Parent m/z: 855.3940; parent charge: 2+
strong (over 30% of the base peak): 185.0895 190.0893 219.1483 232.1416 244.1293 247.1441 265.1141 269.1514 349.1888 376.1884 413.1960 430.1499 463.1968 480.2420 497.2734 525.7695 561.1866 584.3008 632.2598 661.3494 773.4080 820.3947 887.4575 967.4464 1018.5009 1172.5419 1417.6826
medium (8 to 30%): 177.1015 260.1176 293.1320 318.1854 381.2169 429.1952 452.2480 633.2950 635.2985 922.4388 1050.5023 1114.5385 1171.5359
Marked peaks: 247.1441 is b2, 219.1483 is a2, 820.3947 is y7, 967.4464 is y8, 376.1884 is b3, 1172.5419 is y10 13C, 1171.5359 is y10, 635.2985 is y5, 1114.5385 is y9
Possible peptides: {"VFEYGFFNAEDMLK": "99%"}
Modifications: none | Precursor error: -4.2 ppm | Intensity explained: 30% | Bond coverage: 7 of 13 | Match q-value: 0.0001 | Observed mass: 1708.773 Da | Residues whose order the peaks leave open: V1-F2, N8-A9, E10-K14

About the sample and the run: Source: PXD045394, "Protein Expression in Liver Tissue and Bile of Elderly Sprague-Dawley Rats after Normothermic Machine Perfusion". This one is from Rattus norvegicus. The sample: strain: Sprague-Dawley; material: liver tissue. Digestion of the proteins employed trypsin. Tandem mass spectra were obtained on impact II.